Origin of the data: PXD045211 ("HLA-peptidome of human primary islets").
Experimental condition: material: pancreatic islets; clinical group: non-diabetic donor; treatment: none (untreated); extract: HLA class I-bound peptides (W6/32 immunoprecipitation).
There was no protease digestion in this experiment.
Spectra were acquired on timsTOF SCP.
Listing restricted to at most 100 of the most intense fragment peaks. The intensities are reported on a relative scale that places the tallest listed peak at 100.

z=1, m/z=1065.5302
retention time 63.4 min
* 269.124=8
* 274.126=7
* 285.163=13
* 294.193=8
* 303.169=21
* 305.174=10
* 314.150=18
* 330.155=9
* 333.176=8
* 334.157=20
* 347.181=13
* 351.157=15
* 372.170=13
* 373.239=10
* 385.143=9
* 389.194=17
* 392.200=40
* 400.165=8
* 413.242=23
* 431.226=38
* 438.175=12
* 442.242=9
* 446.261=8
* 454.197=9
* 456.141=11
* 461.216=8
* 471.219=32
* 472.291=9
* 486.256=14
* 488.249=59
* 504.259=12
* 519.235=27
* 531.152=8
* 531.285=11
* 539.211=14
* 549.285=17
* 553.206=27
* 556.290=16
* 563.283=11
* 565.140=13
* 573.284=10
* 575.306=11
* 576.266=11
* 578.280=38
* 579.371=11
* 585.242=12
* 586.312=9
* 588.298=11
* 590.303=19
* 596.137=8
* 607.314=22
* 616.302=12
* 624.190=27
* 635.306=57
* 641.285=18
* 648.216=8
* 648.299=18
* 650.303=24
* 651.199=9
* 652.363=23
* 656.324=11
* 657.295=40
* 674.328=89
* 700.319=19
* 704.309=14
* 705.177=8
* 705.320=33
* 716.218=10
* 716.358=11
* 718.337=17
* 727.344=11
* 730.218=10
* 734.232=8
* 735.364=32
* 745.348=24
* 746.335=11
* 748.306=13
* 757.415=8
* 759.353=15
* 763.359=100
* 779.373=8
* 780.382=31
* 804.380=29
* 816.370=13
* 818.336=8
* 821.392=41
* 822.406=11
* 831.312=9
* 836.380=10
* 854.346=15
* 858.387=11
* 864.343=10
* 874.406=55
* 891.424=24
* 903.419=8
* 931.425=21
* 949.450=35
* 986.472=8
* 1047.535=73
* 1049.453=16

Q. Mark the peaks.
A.
mz,ion
763.359,b6
674.328,y6
1047.535,precursor-H2O
488.249,y5
635.306,b5
874.406,b7-NH3
821.392,y7
392.200,b3
657.295,y6-NH3
431.226,y4
578.280,b4
735.364,a6
471.219,y5-NH3
804.380,y7-NH3
519.235,internal FWGQ
745.348,b6-H2O
891.424,b7
607.314,a5
931.425,b8-NH3
303.169,y3
334.157,internal FW
314.150,internal GQQ
372.170,internal WGQ
504.259,internal LFWG
822.406,y7 M+1
746.335,b6-NH3

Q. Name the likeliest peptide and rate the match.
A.
1. MLFWGQQGV [confident, 99%]

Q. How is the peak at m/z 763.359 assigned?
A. m/z 763.359 = b6; the first 6 residues (MLFWGQ), charge 1+.

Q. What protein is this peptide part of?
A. Protein sel-1 homolog 3 (SEL1L3, Q68CR1), residues 698 to 706.